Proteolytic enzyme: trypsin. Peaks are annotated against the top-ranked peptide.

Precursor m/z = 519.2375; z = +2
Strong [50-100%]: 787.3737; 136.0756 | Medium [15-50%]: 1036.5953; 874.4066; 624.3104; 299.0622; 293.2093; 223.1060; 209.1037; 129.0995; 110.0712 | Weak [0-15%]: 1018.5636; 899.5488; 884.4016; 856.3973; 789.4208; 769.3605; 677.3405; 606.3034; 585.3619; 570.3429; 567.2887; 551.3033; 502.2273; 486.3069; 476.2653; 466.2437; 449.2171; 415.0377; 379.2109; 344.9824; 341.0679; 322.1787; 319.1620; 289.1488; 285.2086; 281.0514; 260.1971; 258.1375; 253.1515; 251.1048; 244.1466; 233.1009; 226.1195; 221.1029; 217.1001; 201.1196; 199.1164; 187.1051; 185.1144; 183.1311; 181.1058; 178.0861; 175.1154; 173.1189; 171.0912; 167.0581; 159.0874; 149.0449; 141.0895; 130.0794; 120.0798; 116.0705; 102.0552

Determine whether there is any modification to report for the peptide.
Negative.

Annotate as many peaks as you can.
y_3: 379.2109
y_4: 466.2437
y_5: 567.2887
y_6: 624.3104
y_7: 787.3737
y_8: 874.4066
b_2: 251.1048
y_4-NH3: 449.2171
y_6-H2O: 606.3034
y_7-H2O: 769.3605
y_8-H2O: 856.3973
a_2: 223.1060
imm F: 120.0798
imm Y: 136.0756

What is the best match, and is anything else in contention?
1) YSYGTSGFR [confident]

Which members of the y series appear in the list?
y3, y4, y5, y6, y7 and y8.

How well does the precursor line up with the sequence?
Against the calculated m/z of 519.2380, the error is -0.9 ppm.